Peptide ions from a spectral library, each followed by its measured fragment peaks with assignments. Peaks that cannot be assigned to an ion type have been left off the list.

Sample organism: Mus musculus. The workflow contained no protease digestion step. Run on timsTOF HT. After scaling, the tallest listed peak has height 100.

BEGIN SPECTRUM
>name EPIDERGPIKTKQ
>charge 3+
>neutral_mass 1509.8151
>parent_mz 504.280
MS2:
{209.093, 3} <b2-H2O>
{275.171, 7} <y2>
{376.216, 4} <y3>
{428.915, 4} <y11 3+>
{455.778, 3} <y8-NH3 2+>
{461.264, 14} <y12 3+>
{464.290, 7} <y8 2+>
{498.276, 100} <precursor-H2O 3+>
{528.814, 19} <y9 2+>
{577.317, 4} <y10-H2O 2+>
{577.808, 7} <y10-NH3 2+>
{586.325, 35} <y10 2+>
{609.831, 3} <b11-H2O 2+>
{617.400, 3} <y5>
{642.867, 16} <y11 2+>
{643.368, 17} <y11 2+ 13C>
{673.874, 7} <b12-H2O 2+>
{779.373, 8} <b7-H2O>
END SPECTRUM
Estimated confidence: 99%

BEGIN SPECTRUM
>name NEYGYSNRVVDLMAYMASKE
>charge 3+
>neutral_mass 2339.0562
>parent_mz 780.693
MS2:
{216.096, 26} <a2>
{244.091, 33} <b2>
{407.156, 48} <b3>
{492.712, 13} <b8 2+>
{565.267, 34} <y5>
{649.300, 17} <b11 2+>
{705.834, 26} <b12 2+>
{728.331, 31} <y6>
{771.354, 12} <b13 2+>
{799.361, 43} <y7>
{857.416, 32} <y15 2+>
{930.400, 10} <y8>
{967.459, 100} <y17 2+>
{1048.995, 99} <y18 2+>
{1158.520, 12} <y10>
END SPECTRUM
Estimated confidence: 99%

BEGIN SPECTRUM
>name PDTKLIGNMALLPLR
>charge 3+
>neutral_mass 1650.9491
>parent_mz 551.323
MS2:
{385.256, 93} <y3>
{407.256, 8} <y7 2+>
{411.722, 20} <b8-NH3 2+>
{420.234, 10} <b8 2+>
{442.231, 26} <b4>
{476.746, 6} <b9-H2O 2+>
{485.756, 11} <b9 2+>
{498.339, 83} <y4>
{512.759, 10} <b10-NH3 2+>
{521.275, 19} <b10 2+>
{577.817, 9} <b11 2+>
{594.404, 7} <y5-NH3>
{611.427, 100} <y5>
{682.465, 64} <y6>
END SPECTRUM
Estimated confidence: 99%